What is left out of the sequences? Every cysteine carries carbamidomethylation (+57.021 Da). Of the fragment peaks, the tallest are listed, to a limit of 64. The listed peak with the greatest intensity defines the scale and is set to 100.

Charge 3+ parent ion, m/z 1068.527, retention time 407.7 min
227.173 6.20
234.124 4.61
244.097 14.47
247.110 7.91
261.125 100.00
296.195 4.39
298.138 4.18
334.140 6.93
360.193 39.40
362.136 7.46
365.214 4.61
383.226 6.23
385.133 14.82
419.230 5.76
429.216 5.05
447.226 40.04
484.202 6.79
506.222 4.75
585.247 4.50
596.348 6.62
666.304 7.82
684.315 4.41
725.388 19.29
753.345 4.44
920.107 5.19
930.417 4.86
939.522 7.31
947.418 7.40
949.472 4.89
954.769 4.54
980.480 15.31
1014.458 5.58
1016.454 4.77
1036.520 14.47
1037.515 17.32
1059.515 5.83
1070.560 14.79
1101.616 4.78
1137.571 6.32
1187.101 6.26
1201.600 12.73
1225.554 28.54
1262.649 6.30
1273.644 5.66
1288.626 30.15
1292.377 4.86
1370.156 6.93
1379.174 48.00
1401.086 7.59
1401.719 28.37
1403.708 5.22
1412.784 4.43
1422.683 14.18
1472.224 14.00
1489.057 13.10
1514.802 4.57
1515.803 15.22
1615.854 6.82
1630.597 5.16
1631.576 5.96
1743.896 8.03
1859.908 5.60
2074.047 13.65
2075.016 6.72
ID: IM[Oxidation]VSPDGDVTVTNDGATILSMMTIEHQIAK
Est. probability: 99%
Other possibilities: nothing close
Modified residues: oxidation on M2
Calculated mass: 3202.5560 Da
Bond coverage: 16 of 29
Protein: T-complex protein 1 subunit epsilon (TRIADDRAFT_37252, B3RQ14)
Order taken from the database: I1-M2, P5-D8, T10-V11, T12-D14, G15-A16, T23-I24, H26-K30
Matched peaks:
227.173 6.20 int(IL)
234.124 4.61 ?
244.097 14.47 ?
247.110 7.91 int(M[Oxidation]V)
261.125 100.00 b2
296.195 4.39 b3-CH4SO
298.138 4.18 ?
334.140 6.93 int(M[Oxidation]VS)
360.193 39.40 b3
362.136 7.46 ?
365.214 4.61 ?
383.226 6.23 b4-CH4SO
385.133 14.82 int(PDGD)
419.230 5.76 a4
429.216 5.05 b4-H2O
447.226 40.04 b4
484.202 6.79 int(PDGDV)
506.222 4.75 ?
585.247 4.50 int(PDGDVT)
596.348 6.62 y5
666.304 7.82 ?
684.315 4.41 ?
725.388 19.29 y6
753.345 4.44 ?
920.107 5.19 ?
930.417 4.86 b9
939.522 7.31 y8
947.418 7.40 ?
949.472 4.89 ?
954.769 4.54 ?
980.480 15.31 ?
1014.458 5.58 ?
1016.454 4.77 ?
1036.520 14.47 ?
1037.515 17.32 y19^2+
1059.515 5.83 ?
1070.560 14.79 y9
1101.616 4.78 ?
1137.571 6.32 y21^2+
1187.101 6.26 y22^2+
1201.600 12.73 y10
1225.554 28.54 ?
1262.649 6.30 ?
1273.644 5.66 ?
1288.626 30.15 y11
1292.377 4.86 ?
1370.156 6.93 y26-H2O^2+
1379.174 48.00 y26^2+
1401.086 7.59 ?
1401.719 28.37 y12
1403.708 5.22 ?
1412.784 4.43 ?
1422.683 14.18 y27^2+
1472.224 14.00 y28^2+
1489.057 13.10 ?
1514.802 4.57 y13
1515.803 15.22 ?
1615.854 6.82 y14
1630.597 5.16 ?
1631.576 5.96 ?
1743.896 8.03 y16
1859.908 5.60 ?
2074.047 13.65 y19
2075.016 6.72 ?

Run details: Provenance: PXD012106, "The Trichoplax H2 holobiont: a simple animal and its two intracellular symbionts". Sample: Trichoplax sp. H2. Sample details: material: whole animals. Digestion: trypsin. Instrument = Q Exactive; fragmentation = HCD.